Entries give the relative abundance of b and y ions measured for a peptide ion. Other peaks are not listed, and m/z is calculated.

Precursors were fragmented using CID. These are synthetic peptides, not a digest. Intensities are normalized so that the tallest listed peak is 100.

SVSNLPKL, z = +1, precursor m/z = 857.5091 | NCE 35
260.197;4% "y2"
357.250;100% "y3"
388.183;6% "b4"
470.334;12% "y4"
501.267;41% "b5"
584.377;8% "y5"
598.320;5% "b6"
671.409;33% "y6"
726.414;14% "b7"
770.477;1% "y7"

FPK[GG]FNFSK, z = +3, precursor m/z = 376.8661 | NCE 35
147.113;10% "y1"
191.110;7% "y3++"
234.145;43% "y2"
244.137;12% "b3++"
245.128;17% "b2"
248.132;13% "y4++"
317.671;35% "b4++"
321.666;11% "y5++"
381.213;33% "y3"
442.735;54% "y6++"
448.227;15% "b6++"
487.266;10% "b3"
491.261;100% "y7++"
491.743;45% "b7++"
495.256;52% "y4"
634.335;11% "b4"
642.325;9% "y5"
748.378;3% "b5"

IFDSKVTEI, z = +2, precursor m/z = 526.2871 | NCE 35
261.160;29% "b2"
362.192;3% "y3"
376.187;7% "b3"
461.261;29% "y4"
463.219;3% "b4"
469.745;3% "y8++"
589.356;4% "y5"
591.314;5% "b5"
676.388;12% "y6"
690.382;6% "b6"
791.430;100% "b7"
920.472;18% "b8"
938.483;12% "y8"

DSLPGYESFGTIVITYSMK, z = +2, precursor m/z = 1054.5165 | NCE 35
528.249;2% "y4"
629.296;6% "y5"
630.339;2% "y11++"
633.288;2% "b6"
742.380;5% "y6"
762.330;2% "b7"
841.449;9% "y7"
849.362;2% "b8"
896.945;100% "y16++"
953.487;9% "y17++"
954.533;4% "y8"
996.431;4% "b9"
1112.602;9% "y10"
1154.500;1% "b11"
1259.670;3% "y11"
1267.584;3% "b12"
1346.702;9% "y12"
1366.652;3% "b13"
1475.745;8% "y13"
1479.737;3% "b14"
1580.784;1% "b15"
1792.883;2% "y16"

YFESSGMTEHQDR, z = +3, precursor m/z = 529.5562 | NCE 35
311.139;12% "b2"
440.182;3% "b3"
487.211;5% "y8++"
555.263;1% "y4"
574.243;25% "y10++"
638.765;100% "y11++"
712.299;10% "y12++"

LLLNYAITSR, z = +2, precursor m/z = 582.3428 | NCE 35
227.175;27% "b2"
262.151;10% "y2"
340.259;10% "b3"
363.199;39% "y3"
454.302;10% "b4"
469.259;28% "y8++"
476.283;31% "y4"
525.801;7% "y9++"
547.320;57% "y5"
617.366;20% "b5"
688.403;13% "b6"
710.383;29% "y6"
801.487;18% "b7"
824.426;54% "y7"
902.535;5% "b8"
937.510;100% "y8"
989.567;2% "b9"
1050.594;3% "y9"

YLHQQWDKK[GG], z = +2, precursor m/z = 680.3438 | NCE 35
261.156;2% "y1"
389.251;40% "y2"
414.214;15% "b3"
473.741;1% "y6++"
504.278;5% "y3"
542.272;100% "b4"
598.812;9% "y8++"
670.331;11% "b5"
690.357;7% "y4"
818.416;10% "y5"
856.410;5% "b6"
946.474;15% "y6"
971.437;32% "b7"
1083.533;6% "y7"

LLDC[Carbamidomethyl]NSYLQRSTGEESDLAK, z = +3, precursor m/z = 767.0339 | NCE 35
227.175;2% "b2"
331.234;1% "y3"
342.202;1% "b3"
533.293;1% "y5"
596.794;8% "y11++"
616.276;1% "b5"
632.311;2% "b10++"
660.823;9% "y12++"
662.336;4% "y6"
703.308;2% "b6"
717.365;13% "y13++"
726.351;3% "b12++"
754.862;2% "b13++"
798.897;7% "y14++"
842.413;9% "y15++"
848.400;10% "y8"
899.434;11% "y16++"
949.447;2% "y9"
979.455;15% "b8"
984.934;2% "b17++"
1036.963;100% "y18++"
1093.505;7% "y19++"

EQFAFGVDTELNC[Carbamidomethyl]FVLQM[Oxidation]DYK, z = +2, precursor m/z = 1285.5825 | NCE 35
405.177;2% "b3"
425.203;6% "y3"
476.214;2% "b4"
572.238;28% "y4"
623.282;11% "b5"
667.299;2% "y10++"
680.304;6% "b6"
700.297;33% "y5"
779.372;22% "b7"
813.381;100% "y6"
838.887;2% "y13++"
894.399;9% "b8"
896.400;1% "y14++"
912.450;30% "y7"
945.934;3% "y15++"
974.445;11% "y16++"
995.447;12% "b9"
1047.979;22% "y17++"
1059.518;23% "y8"
1083.498;22% "y18++"
1124.490;18% "b10"
1219.549;40% "y9"
1221.061;29% "y20++"
1237.573;16% "b11"
1333.592;55% "y10"
1351.616;9% "b12"
1446.676;29% "y11"
1511.647;6% "b13"
1575.718;11% "y12"
1658.716;7% "b14"
1676.766;18% "y13"
1757.784;16% "b15"
1791.793;33% "y14"
1870.868;8% "b16"
1890.861;4% "y15"
1947.883;15% "y16"
1998.927;4% "b17"